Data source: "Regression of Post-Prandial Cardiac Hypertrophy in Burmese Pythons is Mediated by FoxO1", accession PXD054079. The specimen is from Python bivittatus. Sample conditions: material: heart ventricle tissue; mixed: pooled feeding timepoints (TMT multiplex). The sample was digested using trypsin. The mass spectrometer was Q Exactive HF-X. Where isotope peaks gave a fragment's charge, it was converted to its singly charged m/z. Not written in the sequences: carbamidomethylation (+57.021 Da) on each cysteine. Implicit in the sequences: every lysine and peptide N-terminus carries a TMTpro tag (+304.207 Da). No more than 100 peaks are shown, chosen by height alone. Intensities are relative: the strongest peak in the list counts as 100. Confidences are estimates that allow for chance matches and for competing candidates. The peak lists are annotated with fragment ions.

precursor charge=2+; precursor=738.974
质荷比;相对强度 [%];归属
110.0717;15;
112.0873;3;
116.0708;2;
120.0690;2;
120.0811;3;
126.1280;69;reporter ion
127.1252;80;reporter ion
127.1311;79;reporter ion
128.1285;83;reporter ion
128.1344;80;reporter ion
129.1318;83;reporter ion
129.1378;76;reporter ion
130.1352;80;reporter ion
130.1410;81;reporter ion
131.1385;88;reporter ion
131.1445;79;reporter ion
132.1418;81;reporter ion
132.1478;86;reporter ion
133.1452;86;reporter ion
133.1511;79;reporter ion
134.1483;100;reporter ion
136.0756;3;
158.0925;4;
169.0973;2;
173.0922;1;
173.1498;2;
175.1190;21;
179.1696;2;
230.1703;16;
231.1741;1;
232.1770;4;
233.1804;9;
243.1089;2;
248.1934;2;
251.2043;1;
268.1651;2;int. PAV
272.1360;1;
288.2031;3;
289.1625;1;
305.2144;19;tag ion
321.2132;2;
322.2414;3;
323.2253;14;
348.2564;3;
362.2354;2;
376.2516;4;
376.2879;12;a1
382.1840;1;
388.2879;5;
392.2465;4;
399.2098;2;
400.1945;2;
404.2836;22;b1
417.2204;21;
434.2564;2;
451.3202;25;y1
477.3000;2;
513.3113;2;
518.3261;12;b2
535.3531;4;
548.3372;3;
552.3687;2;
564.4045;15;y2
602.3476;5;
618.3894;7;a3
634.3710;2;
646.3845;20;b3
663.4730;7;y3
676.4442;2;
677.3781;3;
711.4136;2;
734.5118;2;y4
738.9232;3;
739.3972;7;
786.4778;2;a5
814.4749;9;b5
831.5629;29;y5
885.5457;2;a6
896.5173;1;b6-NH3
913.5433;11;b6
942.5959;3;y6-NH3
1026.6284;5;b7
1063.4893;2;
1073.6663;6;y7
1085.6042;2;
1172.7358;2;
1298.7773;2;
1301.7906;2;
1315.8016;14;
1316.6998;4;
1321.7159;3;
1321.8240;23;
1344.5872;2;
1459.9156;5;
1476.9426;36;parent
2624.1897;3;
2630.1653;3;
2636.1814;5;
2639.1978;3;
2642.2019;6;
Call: VNQPAVLK - 0.99
PTMs: only the fixed ones; Formula: C55[13C]14H119N13[15N]4O17; Explained intensity: 85%; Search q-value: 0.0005; From protein: Deoxyribose-phosphate aldolase (DERA, A0A9F2N313); Protein positions: 20-27; Measured neutral mass: 1475.933 Da; Stretches of unproven order: none